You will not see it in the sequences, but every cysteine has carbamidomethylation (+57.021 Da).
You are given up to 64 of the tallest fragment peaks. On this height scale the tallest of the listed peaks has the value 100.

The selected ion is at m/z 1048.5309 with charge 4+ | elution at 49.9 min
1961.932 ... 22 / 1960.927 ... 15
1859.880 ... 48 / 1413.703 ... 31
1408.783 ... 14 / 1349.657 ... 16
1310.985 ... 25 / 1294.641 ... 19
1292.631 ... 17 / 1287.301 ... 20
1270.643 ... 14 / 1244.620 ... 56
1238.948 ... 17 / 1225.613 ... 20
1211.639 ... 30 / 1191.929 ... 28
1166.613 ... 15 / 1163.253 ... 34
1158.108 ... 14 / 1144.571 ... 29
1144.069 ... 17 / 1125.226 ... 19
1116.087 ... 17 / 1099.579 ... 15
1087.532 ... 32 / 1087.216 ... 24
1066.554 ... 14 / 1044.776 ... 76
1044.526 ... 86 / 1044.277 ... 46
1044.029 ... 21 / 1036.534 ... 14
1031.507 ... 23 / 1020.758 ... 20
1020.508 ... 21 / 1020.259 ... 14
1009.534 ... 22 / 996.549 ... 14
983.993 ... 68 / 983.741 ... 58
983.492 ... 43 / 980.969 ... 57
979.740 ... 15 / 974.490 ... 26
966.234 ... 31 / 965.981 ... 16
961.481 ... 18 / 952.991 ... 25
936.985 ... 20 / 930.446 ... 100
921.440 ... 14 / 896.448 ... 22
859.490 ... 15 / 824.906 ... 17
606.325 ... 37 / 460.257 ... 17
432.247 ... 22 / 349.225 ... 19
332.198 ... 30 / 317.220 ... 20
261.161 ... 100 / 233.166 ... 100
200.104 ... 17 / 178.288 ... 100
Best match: LFAQGTSLDLSHPHVMGILNVTPDSFSDGGTHNSLIDAVK
Conf.: 99%
Molecular formula: C184H288N50O60S | Theoretical neutral mass: 4190.0743 Da | Precursor mass error: +4.8 ppm | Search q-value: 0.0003 | Species: Escherichia coli | Measured neutral mass: 4190.094 Da
Identified fragments: 200.10 AQ internal | 233.17 a2 | 261.16 b2 | 317.22 y3 | 332.20 b3 | 432.25 y4 | 460.26 b4 | 606.33 y12(2+) | 859.49 y8 | 896.45 b17(2+) | 921.44 y18-H2O(2+) | 930.45 y18(2+) | 952.99 b18(2+) | 974.49 y28(3+) | 980.97 y19(2+) | 983.49 y38(4+) | 983.74 y38(4+) isotope | 983.99 y38(4+) 2nd isotope | 996.55 y9 | 1009.53 b19(2+) | 1020.26 y39(4+) | 1020.51 y39(4+) isotope | 1020.76 y39(4+) 2nd isotope | 1044.03 precursor-H2O(4+) | 1044.28 precursor-NH3(4+) | 1044.53 precursor-NH3(4+) isotope | 1044.78 precursor-NH3(4+) 2nd isotope | 1066.55 b20(2+) | 1087.53 y21(2+) | 1116.09 b21(2+) | 1125.23 y32(3+) | 1144.07 y22(2+) | 1144.57 y22(2+) isotope | 1158.11 b22-NH3(2+) | 1166.61 b22(2+) | 1191.93 y34(3+) | 1211.64 y12 | 1225.61 y35(3+) | 1244.62 y36(3+) | 1270.64 b12 | 1287.30 y37(3+) | 1294.64 y25(2+) | 1310.99 y38(3+) | 1413.70 y14 | 1859.88 y18 | 1960.93 y19 | 1961.93 y19 isotope

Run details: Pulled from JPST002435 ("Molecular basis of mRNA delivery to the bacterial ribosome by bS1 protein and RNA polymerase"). The sample was taken from Escherichia coli. Experimental condition: fraction: peptide SEC fraction 5. Protease for the digest: trypsin. Instrument and fragmentation method: Orbitrap Fusion Lumos, HCD.